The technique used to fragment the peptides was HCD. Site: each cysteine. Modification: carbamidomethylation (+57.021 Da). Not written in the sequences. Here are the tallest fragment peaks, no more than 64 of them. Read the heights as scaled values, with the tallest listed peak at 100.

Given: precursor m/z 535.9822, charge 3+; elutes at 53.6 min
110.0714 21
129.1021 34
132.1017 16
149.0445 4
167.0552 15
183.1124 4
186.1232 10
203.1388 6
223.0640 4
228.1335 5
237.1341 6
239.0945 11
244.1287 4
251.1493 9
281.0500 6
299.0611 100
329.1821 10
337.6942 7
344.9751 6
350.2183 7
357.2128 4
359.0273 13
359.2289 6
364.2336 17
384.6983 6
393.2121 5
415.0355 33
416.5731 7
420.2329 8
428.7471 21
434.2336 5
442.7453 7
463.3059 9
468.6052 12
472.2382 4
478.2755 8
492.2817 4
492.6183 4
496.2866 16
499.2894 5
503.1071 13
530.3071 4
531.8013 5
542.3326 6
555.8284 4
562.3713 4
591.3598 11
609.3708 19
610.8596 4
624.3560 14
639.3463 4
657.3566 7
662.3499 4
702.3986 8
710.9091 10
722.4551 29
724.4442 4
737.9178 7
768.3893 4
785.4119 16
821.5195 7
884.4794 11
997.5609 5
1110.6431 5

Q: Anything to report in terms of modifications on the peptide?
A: None to report.

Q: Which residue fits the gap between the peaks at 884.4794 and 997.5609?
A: The residue mass of leucine or isoleucine (L/I) is 113.0841, which matches the gap of 113.0815.

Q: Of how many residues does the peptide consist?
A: Its length is 15 residues.

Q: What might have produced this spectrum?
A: GKDKLDQVIIHVGAL
P(correct): 0.99

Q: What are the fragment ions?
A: imm H at 110.0714, y1 at 132.1017, b2 at 186.1232, y2 at 203.1388, VGA internal at 228.1335, b6^2 at 329.1821, IHV internal at 350.2183, DKL internal at 357.2128, y4 at 359.2289, IIH internal at 364.2336, b7-NH3^2 at 384.6983, b7^2 at 393.2121, b8-NH3^2 at 434.2336, b8^2 at 442.7453, DKLD internal at 472.2382, y5 at 496.2866, b9^2 at 499.2894, precursor-NH3^3 at 530.3071, b5 at 542.3326, b10^2 at 555.8284, y6 at 609.3708, b11^2 at 624.3560, b6-H2O at 639.3463, b6 at 657.3566, b13^2 at 702.3986, y13^2 at 710.9091, y7 at 722.4551, b14^2 at 737.9178, b7-NH3 at 768.3893, b7 at 785.4119, y8 at 821.5195, b8 at 884.4794, b9 at 997.5609, b10 at 1110.6431

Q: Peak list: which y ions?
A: y1, y2, y4, y5, y6, y7, y8 and y13.

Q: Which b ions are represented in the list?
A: b2, b5, b6, b7, b8, b9, b10, b11, b13 and b14.